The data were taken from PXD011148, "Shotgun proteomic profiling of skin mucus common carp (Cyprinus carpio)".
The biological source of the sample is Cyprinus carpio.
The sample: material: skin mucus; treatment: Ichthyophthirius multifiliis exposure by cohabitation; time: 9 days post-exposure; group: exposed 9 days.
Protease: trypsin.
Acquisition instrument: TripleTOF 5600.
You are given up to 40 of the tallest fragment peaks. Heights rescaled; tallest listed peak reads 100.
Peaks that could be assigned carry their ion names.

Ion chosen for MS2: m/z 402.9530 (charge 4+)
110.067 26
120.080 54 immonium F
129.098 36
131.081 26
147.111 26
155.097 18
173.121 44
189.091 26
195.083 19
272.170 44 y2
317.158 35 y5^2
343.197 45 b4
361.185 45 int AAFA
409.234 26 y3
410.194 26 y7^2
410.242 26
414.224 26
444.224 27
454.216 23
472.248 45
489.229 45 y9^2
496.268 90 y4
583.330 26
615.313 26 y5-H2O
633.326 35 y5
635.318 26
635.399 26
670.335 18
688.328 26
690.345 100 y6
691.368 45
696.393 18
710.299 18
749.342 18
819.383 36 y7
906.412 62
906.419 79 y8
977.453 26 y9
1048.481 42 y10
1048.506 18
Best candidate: ATVAAFAASEGHSHPR
Reliability: 0.99
Chemical formula: C69H105N23O22; Mass error: +1.5 ppm; Share of listed intensity explained: 53%; Backbone bonds with an ion: 10 of 15; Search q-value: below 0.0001